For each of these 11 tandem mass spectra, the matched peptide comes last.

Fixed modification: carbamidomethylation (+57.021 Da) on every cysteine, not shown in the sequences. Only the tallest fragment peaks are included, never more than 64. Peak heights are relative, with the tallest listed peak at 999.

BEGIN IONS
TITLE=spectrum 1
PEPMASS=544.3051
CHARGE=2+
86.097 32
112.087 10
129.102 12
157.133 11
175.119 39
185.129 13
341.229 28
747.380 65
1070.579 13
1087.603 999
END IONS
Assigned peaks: 175.12: y1 +R, 747.38: y7, 185.13: b2 +IA, 341.23: b3 +R, 157.13: a2, 1087.60: precursor, 86.10: immonium L/I, 112.09: immonium R-NH3
Leading candidate: IARPGTMSVR
Conf.: 0.90
Chemical formula: C45H82N16O13S | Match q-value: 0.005 | Protein: VWFA domain-containing protein (NEMVEDRAFT_v1g225879, A8DW18) | Measured neutral mass: 1086.596 Da | Stretches of unproven order: I1-A2, P4-V9

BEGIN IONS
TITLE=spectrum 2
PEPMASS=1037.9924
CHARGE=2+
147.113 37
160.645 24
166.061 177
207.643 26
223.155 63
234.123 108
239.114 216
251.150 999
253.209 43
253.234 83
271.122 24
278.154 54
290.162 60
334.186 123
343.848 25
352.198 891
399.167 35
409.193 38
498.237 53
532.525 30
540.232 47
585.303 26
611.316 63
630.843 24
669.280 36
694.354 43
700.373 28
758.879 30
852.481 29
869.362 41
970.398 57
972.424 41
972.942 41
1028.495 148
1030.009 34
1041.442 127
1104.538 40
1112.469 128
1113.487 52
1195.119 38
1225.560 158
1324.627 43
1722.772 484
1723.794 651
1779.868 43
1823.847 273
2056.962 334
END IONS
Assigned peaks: 147.11: y1 +K, 278.15: y2 +M, 409.19: y3 +M, 540.23: y4 +M, 669.28: y5 +E, 869.36: y7 +AE, 970.40: y8 +T, 1041.44: y9 +A, 1112.47: y10 +A, 1225.56: y11 +L, 1324.63: y12 +V, 1722.77: y15 +PWD, 1823.85: y16 +T, 251.15: b2 +IH, 352.20: b3 +T, 972.42: y17-NH3(2+), 334.19: b3-H2O, 694.35: b13-H2O(2+), 758.88: b14-H2O(2+), 223.16: a2, 1028.50: precursor-H2O(2+), 239.11: HT internal, 399.17: PWD internal, 498.24: PWDV internal, 611.32: PWDVL internal
Leading candidate: IHTPWDVLAATAEEMMMK selected as M+1
Conf.: 0.90
Chemical formula: C91H144N22O27S3 | Measured neutral mass: 2073.970 Da (M+1 peak) | Stretches of unproven order: I1-H2, P4-D6, A12-E13

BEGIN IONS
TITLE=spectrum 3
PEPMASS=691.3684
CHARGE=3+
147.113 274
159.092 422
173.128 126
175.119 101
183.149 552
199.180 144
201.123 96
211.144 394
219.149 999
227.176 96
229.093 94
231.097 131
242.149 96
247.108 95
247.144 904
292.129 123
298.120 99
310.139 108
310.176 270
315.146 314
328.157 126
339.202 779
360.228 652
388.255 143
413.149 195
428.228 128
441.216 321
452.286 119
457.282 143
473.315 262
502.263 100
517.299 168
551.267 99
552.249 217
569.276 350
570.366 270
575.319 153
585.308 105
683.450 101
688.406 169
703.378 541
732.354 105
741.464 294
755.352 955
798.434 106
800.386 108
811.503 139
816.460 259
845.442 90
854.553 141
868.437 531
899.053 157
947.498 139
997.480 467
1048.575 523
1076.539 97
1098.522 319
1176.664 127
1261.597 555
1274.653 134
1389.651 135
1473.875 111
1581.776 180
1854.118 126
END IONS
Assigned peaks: 147.11: y1 +K, 310.18: y2 +Y, 441.22: y3 +M, 569.28: y4 +Q, 755.35: y5 +W, 868.44: y6 +I, 997.48: y7 +E, 1098.52: y8 +T, 1261.60: y9 +Y, 1389.65: y10 +Q, 247.14: b2 +FV, 360.23: b3 +I, 473.32: b4 +L, 570.37: b5 +P, 683.45: b6 +I, 811.50: b7 +Q, 551.27: y4-H2O, 552.25: y4-NH3, 1581.78: y12-H2O, 219.15: a2, 183.15: LP-CO internal, 199.18: IL-CO internal, 211.14: LP internal, 227.18: IL internal, 231.10: TE internal, 242.15: IQ internal, 292.13: QY internal, 315.15: WQ internal, 339.20: PIQ internal, 428.23: IWQ internal, 452.29: LPIQ internal, 502.26: PIQY internal, 732.35: PIQYTE internal, 159.09: immonium W
Leading candidate: FVILPIQYTEIWQMYK
Conf.: 0.99
Chemical formula: C102H150N20O24S | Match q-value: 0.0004 | Protein: Uncharacterized protein (NEMVEDRAFT_v1g242355, A7S2C0) | Measured neutral mass: 2071.083 Da | Stretches of unproven order: F1-V2

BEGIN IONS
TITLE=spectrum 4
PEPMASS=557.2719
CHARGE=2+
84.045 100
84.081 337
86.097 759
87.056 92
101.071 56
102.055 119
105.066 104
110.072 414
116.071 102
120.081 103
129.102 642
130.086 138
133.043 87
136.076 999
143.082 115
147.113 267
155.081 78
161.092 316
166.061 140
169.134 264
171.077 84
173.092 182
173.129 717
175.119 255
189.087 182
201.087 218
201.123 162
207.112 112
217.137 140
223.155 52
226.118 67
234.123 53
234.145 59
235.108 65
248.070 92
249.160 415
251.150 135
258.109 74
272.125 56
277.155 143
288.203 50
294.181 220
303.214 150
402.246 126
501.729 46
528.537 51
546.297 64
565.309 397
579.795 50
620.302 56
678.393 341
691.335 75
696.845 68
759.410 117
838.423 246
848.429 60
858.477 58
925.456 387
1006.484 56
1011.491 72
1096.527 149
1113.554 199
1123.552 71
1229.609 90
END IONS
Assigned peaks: 175.12: y1 +R, 288.20: y2 +I, 402.25: y3 +N, 565.31: y4 +Y, 678.39: y5 +L, 838.42: y6 +C, 925.46: y7 +S, 189.09: b2 +TS, 171.08: b2-H2O, 258.11: b3-H2O, 161.09: a2, 86.10: immonium L/I, 87.06: immonium N, 133.04: immonium C(cam), 136.08: immonium Y
Leading candidate: TSSCLYNIR
Conf.: 0.99
Chemical formula: C46H76N14O16S | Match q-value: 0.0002 | Protein: CUB domain-containing protein (NEMVEDRAFT_v1g201700, A7RT04) | Measured neutral mass: 1112.529 Da | Stretches of unproven order: T1-S2

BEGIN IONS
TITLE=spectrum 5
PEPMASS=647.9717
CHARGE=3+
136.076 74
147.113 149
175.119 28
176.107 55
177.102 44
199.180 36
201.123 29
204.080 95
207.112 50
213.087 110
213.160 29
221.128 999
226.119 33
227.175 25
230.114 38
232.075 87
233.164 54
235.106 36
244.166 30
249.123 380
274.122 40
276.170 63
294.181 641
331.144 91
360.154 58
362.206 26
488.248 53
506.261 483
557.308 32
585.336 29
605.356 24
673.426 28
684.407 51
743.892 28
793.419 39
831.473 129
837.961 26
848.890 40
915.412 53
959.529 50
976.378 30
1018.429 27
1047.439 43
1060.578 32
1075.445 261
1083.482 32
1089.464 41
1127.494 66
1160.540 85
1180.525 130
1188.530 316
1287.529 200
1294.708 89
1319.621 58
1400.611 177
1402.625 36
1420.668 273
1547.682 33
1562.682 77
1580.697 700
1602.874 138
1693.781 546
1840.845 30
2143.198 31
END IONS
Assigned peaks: 147.11: y1 +K, 294.18: y2 +F, 506.26: y4 +PD, 1319.62: y11, 1420.67: y12 +T, 1580.70: y13 +C, 1693.78: y14 +I, 1840.85: y15 +F, 249.12: b2 +TF, 362.21: b3 +I, 276.17: y2-H2O, 488.25: y4-H2O, 1562.68: y13-H2O, 221.13: a2, 213.09: PD internal, 274.12: IC internal, 360.15: PDF internal
Leading candidate: TFICTENERDAVPDFK
Conf.: 0.99
Chemical formula: C84H128N22O29S | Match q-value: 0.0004 | Protein: phosphoenolpyruvate carboxykinase (GTP) (NEMVEDRAFT_v1g103590, A7S418) | Measured neutral mass: 1940.893 Da | Stretches of unproven order: E6-V12, P13-D14

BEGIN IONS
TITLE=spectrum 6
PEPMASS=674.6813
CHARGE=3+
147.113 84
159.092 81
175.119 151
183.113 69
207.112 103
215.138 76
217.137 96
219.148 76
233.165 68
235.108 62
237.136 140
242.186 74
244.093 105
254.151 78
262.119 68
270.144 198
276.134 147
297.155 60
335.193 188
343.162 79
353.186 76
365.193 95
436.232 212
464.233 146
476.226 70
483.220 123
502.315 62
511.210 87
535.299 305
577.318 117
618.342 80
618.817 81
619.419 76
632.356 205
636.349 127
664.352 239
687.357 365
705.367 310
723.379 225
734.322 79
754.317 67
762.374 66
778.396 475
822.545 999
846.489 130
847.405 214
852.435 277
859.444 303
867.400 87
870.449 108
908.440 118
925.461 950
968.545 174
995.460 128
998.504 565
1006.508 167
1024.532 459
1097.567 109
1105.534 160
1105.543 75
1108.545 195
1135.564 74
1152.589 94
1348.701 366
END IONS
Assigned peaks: 147.11: y1 +K, 335.19: y3 +TS, 464.23: y4 +E, 577.32: y5 +L, 664.35: y6 +S, 778.40: y7 +N, 925.46: y8 +F, 1024.53: y9 +V, 1152.59: y10 +Q, 237.14: b2 +VH, 365.19: b3 +Q, 436.23: b4 +A, 535.30: b5 +V, 636.35: b6 +T, 723.38: b7 +S, 870.45: b8 +F, 998.50: b9 +Q, 1097.57: b10 +V, 159.09: y3-H2O(2+), 908.44: y8-NH3, 1006.51: y9-H2O, 1135.56: y10-NH3, 618.34: b6-H2O, 705.37: b7-H2O, 353.19: b7-H2O(2+), 852.44: b8-H2O, 207.11: SF-CO internal, 235.11: SF internal, 262.12: FN internal, 276.13: FQ internal
Leading candidate: VHQAVTSFQVFNSLETSK
Conf.: 0.99
Chemical formula: C90H140N24O29 | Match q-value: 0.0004 | Protein: Transmembrane protein 214 (NEMVEDRAFT_v1g244785, A7SEU8) | Measured neutral mass: 2021.022 Da | Stretches of unproven order: V1-H2, T16-S17

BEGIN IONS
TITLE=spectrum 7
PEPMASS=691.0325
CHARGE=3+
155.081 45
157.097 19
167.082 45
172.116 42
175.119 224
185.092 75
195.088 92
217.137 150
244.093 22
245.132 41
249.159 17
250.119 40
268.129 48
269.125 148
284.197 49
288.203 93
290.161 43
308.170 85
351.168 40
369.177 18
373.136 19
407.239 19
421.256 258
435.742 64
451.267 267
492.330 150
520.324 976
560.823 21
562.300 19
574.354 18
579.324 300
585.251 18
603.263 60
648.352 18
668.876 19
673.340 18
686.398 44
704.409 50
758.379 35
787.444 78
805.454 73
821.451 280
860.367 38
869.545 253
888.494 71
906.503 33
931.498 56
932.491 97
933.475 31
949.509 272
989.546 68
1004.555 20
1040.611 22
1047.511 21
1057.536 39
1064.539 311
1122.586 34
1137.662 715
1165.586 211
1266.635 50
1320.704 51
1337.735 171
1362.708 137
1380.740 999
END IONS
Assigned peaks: 175.12: y1 +R, 288.20: y2 +I, 451.27: y3 +Y, 579.32: y4 +Q, 821.45: y6 +EL, 949.51: y7 +Q, 1064.54: y8 +D, 1165.59: y9 +T, 1266.64: y10 +T, 195.09: b2 +HG, 308.17: b3 +L, 421.26: b4 +L, 520.32: b5 +V, 704.41: b7 +PS, 805.45: b8 +T, 906.50: b9 +T, 1122.59: b11 +TD, 562.30: y4-NH3, 931.50: y7-H2O, 932.49: y7-NH3, 1047.51: y8-NH3, 686.40: b7-H2O, 787.44: b8-H2O, 888.49: b9-H2O, 989.55: b10-H2O, 492.33: a5, 157.10: PS-CO internal, 167.08: PS-H2O internal, 185.09: PS internal, 244.09: DQ internal, 284.20: GLL internal, 373.14: DQE internal, 603.26: PSTTTD internal
Leading candidate: HGLLVPSTTTDQELQYIR
Conf.: 0.99
Chemical formula: C91H147N25O30 | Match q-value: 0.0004 | Protein: Eukaryotic translation initiation factor 6 (EIF6, A7RHF7) | Measured neutral mass: 2070.076 Da | Stretches of unproven order: H1-G2, P6-S7, E13-L14

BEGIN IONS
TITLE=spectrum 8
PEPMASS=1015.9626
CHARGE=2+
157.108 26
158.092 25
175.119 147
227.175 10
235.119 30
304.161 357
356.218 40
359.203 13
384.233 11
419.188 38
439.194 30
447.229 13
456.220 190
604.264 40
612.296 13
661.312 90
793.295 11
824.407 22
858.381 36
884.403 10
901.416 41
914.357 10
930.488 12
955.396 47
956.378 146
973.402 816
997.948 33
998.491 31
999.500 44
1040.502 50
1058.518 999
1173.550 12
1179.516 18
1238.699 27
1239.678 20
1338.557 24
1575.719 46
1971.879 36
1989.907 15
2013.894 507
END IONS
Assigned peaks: 175.12: y1 +R, 447.23: y5, 824.41: y8 +MFV, 1058.52: y10 +PH, 1173.55: y11 +D, 1575.72: y14 +ICE, 456.22: b4, 858.38: b7 +ICE, 973.40: b8 +D, 604.26: b10(2+) +PH, 1338.56: b11 +M, 157.11: y1-H2O, 158.09: y1-NH3, 1040.50: y10-H2O, 439.19: b4-NH3, 955.40: b8-H2O, 956.38: b8-NH3, 235.12: PH internal, 612.30: PHMFV internal
Leading candidate: RPSDICEDPHMFVGGASR
Conf.: 0.90
Chemical formula: C84H131N27O28S2 | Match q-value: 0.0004 | Protein: Uncharacterized protein (NEMVEDRAFT_v1g243450, A7S7W7) | Measured neutral mass: 2029.911 Da | Stretches of unproven order: R1-D4, I5-E7, P9-H10, F12-V13, G14-S17

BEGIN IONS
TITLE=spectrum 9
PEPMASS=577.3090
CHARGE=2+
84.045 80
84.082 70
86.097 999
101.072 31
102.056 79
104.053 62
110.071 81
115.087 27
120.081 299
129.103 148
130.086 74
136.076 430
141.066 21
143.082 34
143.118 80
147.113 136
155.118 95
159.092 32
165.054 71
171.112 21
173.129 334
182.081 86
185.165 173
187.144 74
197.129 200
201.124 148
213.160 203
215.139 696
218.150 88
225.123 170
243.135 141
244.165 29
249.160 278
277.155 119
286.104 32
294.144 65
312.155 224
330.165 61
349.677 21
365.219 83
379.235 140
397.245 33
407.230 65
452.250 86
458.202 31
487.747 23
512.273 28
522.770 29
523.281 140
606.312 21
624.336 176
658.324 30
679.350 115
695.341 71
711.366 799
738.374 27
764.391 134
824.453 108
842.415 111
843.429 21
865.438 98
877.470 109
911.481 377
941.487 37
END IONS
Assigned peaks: 147.11: y1 +K, 218.15: y2 +A, 365.22: y3 +F, 452.25: y4 +S, 624.34: y6 +TA, 711.37: y7 +S, 824.45: y8 +I, 911.48: y9 +S, 243.14: b2 +EL, 330.17: b3 +S, 129.10: y1-H2O, 130.09: y1-NH3, 201.12: y2-NH3, 225.12: b2-H2O, 312.16: b3-H2O, 512.27: b5-H2O, 102.06: a1, 215.14: a2, 84.05: immonium E-H2O, 84.08: immonium K-NH3, 86.10: immonium L/I, 120.08: immonium F
Leading candidate: ELSISTASFAK
Conf.: 0.99
Chemical formula: C51H84N12O18 | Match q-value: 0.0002 | Protein: Sorting nexin-2 (NEMVEDRAFT_v1g134716, A7SW17) | Measured neutral mass: 1152.603 Da | Stretches of unproven order: E1-L2, T6-A7

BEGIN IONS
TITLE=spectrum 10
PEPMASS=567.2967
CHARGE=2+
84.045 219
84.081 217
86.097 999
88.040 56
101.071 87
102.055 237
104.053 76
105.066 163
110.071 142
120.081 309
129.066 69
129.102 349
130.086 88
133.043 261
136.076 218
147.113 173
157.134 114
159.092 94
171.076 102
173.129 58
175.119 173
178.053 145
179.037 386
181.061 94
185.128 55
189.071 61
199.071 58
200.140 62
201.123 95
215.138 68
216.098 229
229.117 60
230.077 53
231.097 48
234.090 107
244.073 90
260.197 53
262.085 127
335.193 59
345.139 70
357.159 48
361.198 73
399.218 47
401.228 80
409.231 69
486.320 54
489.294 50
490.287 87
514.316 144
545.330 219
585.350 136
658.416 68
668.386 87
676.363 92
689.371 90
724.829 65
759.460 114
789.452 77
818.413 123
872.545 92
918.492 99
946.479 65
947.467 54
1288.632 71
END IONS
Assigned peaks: 147.11: y1 +K, 260.20: y2 +I, 490.29: y4 +TE, 676.36: y5 +W, 789.45: y6 +L, 918.49: y7 +E, 216.10: b2 +SQ, 345.14: b3 +E, 129.10: y1-H2O, 130.09: y1-NH3, 199.07: b2-NH3, 84.05: immonium E-H2O, 84.08: immonium K-NH3, 86.10: immonium L/I, 101.07: immonium Q, 102.06: immonium E, 159.09: immonium W
Leading candidate: SQELWTEIK
Conf.: 0.99
Chemical formula: C51H80N12O17 | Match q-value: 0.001 | Protein: Exportin-2 (NEMVEDRAFT_v1g185581, A7S4K7) | Measured neutral mass: 1132.579 Da | Stretches of unproven order: S1-Q2, T6-E7

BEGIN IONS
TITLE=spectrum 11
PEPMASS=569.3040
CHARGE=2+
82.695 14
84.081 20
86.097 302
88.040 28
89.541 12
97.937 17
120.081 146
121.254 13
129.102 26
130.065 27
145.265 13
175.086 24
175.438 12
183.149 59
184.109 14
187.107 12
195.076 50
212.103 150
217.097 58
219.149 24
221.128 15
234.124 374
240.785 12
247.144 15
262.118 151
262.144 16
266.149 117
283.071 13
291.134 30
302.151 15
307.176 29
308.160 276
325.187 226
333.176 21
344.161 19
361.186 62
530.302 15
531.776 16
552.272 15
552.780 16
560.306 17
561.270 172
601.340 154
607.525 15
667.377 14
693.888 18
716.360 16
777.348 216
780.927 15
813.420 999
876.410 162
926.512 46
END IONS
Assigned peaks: 530.30: y4, 601.34: y5 +A, 716.36: y6 +D, 813.42: y7 +P, 926.51: y8 +L, 212.10: b2 +NP, 325.19: b3 +L, 195.08: b2-NH3, 307.18: b3-H2O, 308.16: b3-NH3, 184.11: a2, 560.31: precursor-H2O(2+), 86.10: immonium L/I, 88.04: immonium D
Leading candidate: NPLPDAQNIR
Conf.: 0.99
Chemical formula: C48H80N16O16 | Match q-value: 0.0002 | Protein: Thypedin (NEMVEDRAFT_v1g238389, A7RHW3) | Measured neutral mass: 1136.593 Da | Stretches of unproven order: N1-P2, Q7-R10

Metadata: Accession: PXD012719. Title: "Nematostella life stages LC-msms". organism=Nematostella vectensis. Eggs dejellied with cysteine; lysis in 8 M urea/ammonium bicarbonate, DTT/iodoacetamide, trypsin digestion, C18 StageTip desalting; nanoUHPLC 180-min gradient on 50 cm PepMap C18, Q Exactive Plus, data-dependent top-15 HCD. Proteins were cut into peptides with trypsin. Fragment peaks have been charge-reduced to 1+ wherever their charge could be determined.